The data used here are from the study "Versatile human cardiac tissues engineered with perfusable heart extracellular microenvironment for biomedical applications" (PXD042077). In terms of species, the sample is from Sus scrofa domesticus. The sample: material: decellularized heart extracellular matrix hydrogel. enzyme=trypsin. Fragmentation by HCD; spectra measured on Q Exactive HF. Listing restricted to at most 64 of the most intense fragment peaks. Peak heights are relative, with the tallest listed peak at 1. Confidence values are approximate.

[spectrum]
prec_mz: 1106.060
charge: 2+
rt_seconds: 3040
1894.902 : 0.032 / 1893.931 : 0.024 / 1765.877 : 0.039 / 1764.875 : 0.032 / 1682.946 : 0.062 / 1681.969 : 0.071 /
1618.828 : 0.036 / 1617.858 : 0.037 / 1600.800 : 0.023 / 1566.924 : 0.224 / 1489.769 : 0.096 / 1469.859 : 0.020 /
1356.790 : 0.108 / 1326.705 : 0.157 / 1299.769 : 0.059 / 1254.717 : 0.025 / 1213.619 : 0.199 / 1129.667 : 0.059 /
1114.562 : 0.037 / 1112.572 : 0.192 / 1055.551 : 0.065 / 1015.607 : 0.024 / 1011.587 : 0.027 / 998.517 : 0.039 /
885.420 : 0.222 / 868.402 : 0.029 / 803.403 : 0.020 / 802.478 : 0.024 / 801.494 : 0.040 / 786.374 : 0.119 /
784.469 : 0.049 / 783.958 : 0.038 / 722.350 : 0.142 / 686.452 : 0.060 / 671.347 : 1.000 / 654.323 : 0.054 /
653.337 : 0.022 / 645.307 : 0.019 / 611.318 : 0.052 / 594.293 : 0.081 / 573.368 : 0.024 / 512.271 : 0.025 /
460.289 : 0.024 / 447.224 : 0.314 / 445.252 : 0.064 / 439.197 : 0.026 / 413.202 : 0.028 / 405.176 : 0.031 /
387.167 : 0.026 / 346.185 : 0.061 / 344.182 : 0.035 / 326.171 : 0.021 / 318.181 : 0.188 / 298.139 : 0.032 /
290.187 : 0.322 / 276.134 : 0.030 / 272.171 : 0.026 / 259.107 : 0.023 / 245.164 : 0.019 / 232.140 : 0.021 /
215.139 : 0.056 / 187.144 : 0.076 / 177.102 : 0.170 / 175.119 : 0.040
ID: (cam)-FLEFQYLTGGLVDPEVNGR (favoured, 75%); none of these (outside chance, 25%)
Precursor neutral mass: 2210.105 Da
Annotation: y1 175.119, a1 177.102, int(LT-CO) 187.144, int(LT) 215.139, y2 232.140, int(FQ) 276.134, a2 290.187, b2 318.181, int(PEV) 326.171, y3 346.185, int(EFQ-H2O) 387.167, int(EFQ) 405.176, int(FQY) 439.197, y4 445.252, b3 447.224, b4 594.293, y6-H2O 653.337, y6-NH3 654.323, y6 671.347, b5 722.350, y7 786.374, b6 885.420, y10 1055.551, y11 1112.572, y12 1213.619, y13 1326.705, y14 1489.769, y15-NH3 1600.800, y16 1764.875, y16 M+1 1765.877, y17 1893.931